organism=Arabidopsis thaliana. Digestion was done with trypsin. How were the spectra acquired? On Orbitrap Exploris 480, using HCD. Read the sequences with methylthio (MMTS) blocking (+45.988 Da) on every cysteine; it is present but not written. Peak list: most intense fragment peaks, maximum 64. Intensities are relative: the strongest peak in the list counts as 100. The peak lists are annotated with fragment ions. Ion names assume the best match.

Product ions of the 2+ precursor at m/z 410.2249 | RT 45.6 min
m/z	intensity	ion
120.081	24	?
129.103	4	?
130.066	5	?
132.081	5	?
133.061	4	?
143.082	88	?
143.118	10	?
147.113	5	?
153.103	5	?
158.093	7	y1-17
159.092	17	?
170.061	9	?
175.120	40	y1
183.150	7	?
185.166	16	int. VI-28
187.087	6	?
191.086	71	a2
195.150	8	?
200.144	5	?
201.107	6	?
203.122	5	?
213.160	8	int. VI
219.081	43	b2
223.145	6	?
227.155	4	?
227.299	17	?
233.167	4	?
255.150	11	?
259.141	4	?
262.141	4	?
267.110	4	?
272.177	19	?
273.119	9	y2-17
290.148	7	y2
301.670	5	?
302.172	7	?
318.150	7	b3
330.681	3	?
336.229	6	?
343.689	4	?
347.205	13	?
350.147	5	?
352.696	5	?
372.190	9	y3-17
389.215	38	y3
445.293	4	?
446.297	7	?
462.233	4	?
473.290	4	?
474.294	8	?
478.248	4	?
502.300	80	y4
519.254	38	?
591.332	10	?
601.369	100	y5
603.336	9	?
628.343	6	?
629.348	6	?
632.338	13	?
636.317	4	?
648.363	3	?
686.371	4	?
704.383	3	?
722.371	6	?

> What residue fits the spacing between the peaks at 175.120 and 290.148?
The gap equals 115.028 and corresponds to aspartate (D), which has a residue mass of 115.027.

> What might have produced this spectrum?
SMVIVDR, confident